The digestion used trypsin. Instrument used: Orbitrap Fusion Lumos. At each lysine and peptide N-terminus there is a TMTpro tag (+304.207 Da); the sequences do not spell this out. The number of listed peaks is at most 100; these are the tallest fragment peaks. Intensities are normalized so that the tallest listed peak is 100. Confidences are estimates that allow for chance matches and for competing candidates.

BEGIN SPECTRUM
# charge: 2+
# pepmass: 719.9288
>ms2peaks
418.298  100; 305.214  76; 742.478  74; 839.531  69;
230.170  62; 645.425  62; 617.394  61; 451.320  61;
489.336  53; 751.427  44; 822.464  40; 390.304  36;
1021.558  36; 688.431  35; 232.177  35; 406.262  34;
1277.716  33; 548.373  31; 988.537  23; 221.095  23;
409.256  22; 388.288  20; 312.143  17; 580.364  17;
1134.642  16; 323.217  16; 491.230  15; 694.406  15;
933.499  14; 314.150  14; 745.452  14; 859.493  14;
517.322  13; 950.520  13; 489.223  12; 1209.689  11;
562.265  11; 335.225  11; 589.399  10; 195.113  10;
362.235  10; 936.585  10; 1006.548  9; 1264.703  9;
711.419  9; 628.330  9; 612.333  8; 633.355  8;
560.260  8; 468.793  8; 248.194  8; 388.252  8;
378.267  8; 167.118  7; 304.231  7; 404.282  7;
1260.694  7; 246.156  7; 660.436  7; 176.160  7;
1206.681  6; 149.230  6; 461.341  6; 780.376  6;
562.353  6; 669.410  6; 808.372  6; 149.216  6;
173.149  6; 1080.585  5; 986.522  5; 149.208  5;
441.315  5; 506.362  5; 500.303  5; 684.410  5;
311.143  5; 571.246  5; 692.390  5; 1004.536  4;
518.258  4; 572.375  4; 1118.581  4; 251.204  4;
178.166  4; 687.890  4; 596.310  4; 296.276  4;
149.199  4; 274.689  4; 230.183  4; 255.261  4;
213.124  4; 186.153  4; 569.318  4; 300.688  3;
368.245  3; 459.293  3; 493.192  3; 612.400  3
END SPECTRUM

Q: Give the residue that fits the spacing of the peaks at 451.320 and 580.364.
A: That is a gap of 129.044, so it matches glutamate (E) (residue mass 129.043).

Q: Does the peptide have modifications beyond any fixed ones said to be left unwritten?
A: No modifications to list.

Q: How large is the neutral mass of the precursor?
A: The expression (m/z − 1.00728) × 2 evaluates to 1437.843 Da.

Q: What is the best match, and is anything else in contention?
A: LAQAGNEK (firm)

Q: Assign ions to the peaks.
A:
451.320: y1
580.364: y2
694.406: y3
751.427: y4
822.464: y5
950.520: y6
1021.558: y7
418.298: b1
489.336: b2
617.394: b3
688.431: b4
745.452: b5
859.493: b6
988.537: b7
562.353: y2-H2O
933.499: y6-NH3
1004.536: y7-NH3
390.304: a1
461.341: a2
589.399: a3
660.436: a4
711.419: prec-NH3(2+)
305.214: whole tag

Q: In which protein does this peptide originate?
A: Exportin-7 (Xpo7, Q9EPK7), residues 538 to 545.

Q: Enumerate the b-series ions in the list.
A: b1, b2, b3, b4, b5, b6 and b7.

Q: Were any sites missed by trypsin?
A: No missed sites.

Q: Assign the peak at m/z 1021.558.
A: The signal at m/z 1021.558 is annotated y7: the last 7 residues (AQAGNEK), charge 1+.